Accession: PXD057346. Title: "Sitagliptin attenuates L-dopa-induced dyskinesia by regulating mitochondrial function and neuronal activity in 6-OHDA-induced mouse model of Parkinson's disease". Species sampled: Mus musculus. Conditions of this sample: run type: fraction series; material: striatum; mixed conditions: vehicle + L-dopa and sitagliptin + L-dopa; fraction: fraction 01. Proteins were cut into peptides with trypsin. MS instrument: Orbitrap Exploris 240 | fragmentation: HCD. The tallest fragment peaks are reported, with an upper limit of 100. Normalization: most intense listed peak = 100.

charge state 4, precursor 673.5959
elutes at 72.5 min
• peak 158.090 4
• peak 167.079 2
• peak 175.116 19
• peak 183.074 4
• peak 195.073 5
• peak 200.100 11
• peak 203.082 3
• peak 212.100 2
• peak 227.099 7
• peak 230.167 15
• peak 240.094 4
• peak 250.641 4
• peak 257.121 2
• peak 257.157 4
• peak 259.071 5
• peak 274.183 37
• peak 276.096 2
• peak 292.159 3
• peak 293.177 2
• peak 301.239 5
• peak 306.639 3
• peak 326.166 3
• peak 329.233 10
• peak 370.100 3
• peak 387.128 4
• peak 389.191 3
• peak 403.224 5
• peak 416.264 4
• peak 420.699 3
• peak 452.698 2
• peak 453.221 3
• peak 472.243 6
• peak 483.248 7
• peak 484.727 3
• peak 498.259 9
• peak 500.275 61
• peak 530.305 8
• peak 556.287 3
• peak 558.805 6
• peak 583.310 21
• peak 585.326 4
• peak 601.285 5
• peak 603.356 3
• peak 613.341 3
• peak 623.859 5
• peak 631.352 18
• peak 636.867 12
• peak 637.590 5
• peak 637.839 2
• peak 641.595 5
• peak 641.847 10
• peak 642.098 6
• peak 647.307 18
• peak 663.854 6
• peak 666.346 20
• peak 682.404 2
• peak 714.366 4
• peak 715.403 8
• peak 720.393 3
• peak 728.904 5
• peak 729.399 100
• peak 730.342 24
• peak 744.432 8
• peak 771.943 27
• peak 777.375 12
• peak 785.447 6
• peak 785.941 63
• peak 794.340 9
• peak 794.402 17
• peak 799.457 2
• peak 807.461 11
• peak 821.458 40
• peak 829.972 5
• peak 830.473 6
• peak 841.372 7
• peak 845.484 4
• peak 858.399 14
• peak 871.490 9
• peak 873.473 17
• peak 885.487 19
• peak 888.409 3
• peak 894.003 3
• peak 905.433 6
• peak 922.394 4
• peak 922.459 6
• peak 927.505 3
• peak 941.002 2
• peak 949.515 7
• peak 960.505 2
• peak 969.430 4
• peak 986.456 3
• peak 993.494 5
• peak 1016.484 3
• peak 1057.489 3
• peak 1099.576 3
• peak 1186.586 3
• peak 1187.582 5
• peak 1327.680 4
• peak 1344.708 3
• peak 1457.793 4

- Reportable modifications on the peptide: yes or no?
  Yes, this peptide carries a TMT 6/10/11-plex tag on the N-terminus, oxidation on M16 and oxidation on M17.

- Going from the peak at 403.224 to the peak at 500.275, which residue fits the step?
  The gap equals 97.051 and corresponds to proline (P), which has a residue mass of 97.053.

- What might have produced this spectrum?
  [+229.1629]-VSNTLESRLDLIAQQM[+15.9949]M[+15.9949]PEVR, probability 0.99

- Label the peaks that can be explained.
  175.116 is y1; 274.183 is y2; 403.224 is y3; 500.275 is y4; 250.641 is y4 2+; 647.307 is y5; 794.340 is y6; 922.394 is y7; 329.233 is b1; 416.264 is b2; 530.305 is b3; 631.352 is b4; 744.432 is b5; 873.473 is b6; 960.505 is b7; 558.805 is b8 2+; 1344.708 is b10; 1457.793 is b11; 729.399 is b11 2+; 785.941 is b12 2+; 821.458 is b13 2+; 885.487 is b14 2+; 949.515 is b15 2+; 158.090 is y1-NH3; 257.157 is y2-NH3; 483.248 is y4-NH3; 583.310 is y5-CH4SO; 730.342 is y6-CH4SO; 858.399 is y7-CH4SO; 452.698 is y7-H2O 2+; 986.456 is y8-CH4SO; 1057.489 is y9-CH4SO; 613.341 is b4-H2O; 1099.576 is b8-NH3; 1327.680 is b10-NH3; 663.854 is b10-H2O 2+; 720.393 is b11-H2O 2+; 941.002 is b15-NH3 2+; 301.239 is a1; 603.356 is a4; 845.484 is a6; 200.100 is internal AQ; 227.099 is internal PE; 257.121 is internal QQ; 276.096 is internal QM[+15.9949]; 326.166 is internal PEV; 472.243 is internal SRLD; 230.167 is whole tag

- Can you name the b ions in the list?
  b1, b2, b3, b4, b5, b6, b7, b8, b10, b11, b12, b13, b14 and b15.

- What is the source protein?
  V-type proton ATPase subunit E 1 (Atp6v1e1, P50518), residues 192 to 212.

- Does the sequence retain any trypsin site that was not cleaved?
  Missed cleavages: 1; C-terminal to R8.